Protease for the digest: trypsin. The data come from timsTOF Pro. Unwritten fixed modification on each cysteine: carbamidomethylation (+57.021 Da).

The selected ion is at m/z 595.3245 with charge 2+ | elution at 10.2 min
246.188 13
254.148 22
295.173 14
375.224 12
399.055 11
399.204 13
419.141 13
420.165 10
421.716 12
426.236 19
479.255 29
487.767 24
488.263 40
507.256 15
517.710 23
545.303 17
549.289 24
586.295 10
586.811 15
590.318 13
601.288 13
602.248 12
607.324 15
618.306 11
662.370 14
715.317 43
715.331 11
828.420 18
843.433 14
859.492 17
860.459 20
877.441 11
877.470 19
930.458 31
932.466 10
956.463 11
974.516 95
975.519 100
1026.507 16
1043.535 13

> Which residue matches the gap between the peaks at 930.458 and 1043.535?
A gap of 113.077 fits leucine or isoleucine (L/I), residue mass 113.084.

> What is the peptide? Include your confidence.
#1 SKPSQLSSDIK, probability 0.99

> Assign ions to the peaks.
975.519 = y9 isotope | 974.516 = y9 | 930.458 = b9 | 479.255 = y9-17^2 | 487.767 = y9^2 | 549.289 = y5 | 877.470 = y8 | 426.236 = internal-PSQL | 1026.507 = b10-17 | 586.811 = precursor-17^2 | 662.370 = y6 | 295.173 = b3-18 | 399.204 = b8-18^2 | 1043.535 = b10 | 375.224 = y3

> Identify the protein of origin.
Dynein light chain (DAPK24_007010, A0AAV5R0H8, Pichia kluyveri), residues 34 to 44.

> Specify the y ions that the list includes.
y3, y5, y6, y8 and y9.

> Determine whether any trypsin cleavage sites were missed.
None.